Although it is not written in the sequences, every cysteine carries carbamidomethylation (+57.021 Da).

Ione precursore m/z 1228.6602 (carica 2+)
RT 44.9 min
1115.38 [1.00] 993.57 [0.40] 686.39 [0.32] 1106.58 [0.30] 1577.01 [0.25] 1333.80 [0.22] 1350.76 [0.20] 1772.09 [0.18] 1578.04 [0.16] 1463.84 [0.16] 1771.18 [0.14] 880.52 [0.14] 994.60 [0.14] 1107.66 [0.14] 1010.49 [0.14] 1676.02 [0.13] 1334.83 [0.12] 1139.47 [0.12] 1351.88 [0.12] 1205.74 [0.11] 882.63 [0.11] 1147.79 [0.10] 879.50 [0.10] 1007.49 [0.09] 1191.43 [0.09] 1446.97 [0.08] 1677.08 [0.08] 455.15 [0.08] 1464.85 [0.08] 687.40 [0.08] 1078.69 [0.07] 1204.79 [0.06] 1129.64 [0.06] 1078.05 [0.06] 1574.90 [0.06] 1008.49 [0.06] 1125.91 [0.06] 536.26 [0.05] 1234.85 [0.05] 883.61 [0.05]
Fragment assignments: 686.39 [y7]; 882.63 [y9 +PV]; 1010.49 [y10 +Q]; 1350.76 [y13 +QPD]; 1463.84 [y14 +L]; 1577.01 [y15 +L]; 1676.02 [y16 +V]; 1115.38 [y22 2+]; 880.52 [b10]; 993.57 [b11 +L]; 1106.58 [b12 +L]; 1234.85 [b13 +Q]; 1574.90 [b16 +PDQ]; 1771.18 [b18 +PV]; 1204.79 [y12-H2O]; 1205.74 [y12-NH3]; 1333.80 [y13-NH3]; 1078.69 [a12]; 1191.43 [b24 2+ or y24-H2O 2+]; 687.40 [y7 isotope]; 883.61 [y9 isotope]; 994.60 [b11 isotope]; 1334.83 [y13-NH3 isotope]; 1351.88 [y13 isotope]; 1464.85 [y14 isotope]; 1578.04 [y15 isotope]; 1677.08 [y16 isotope]; 1772.09 [b18 isotope]
Top candidate: GGIPGQGDVVLLQPDQPVPNGTKIG
Reliability: 90%
Modified residues: none
Formula: C108H178N30O35
Error: -0.5 ppm
Intensity explained: 83%
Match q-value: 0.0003
Taxon: Bacillus subtilis
Observed mass: 2455.306 Da
Order not shown by the fragments: G1-I3, P4-V9, P14-D15, P17-V18, P19-G25

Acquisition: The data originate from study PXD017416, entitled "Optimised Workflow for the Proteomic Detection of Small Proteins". The sample derives from Bacillus subtilis subsp. subtilis str. 168. The sample: strain: 168 trp+; material: cells (intracellular proteins); extract: Arg-C digest; method: LTQ Orbitrap Elite, CID. Fragmentation | CID. Fragment m/z values are accurate only to about 0.5.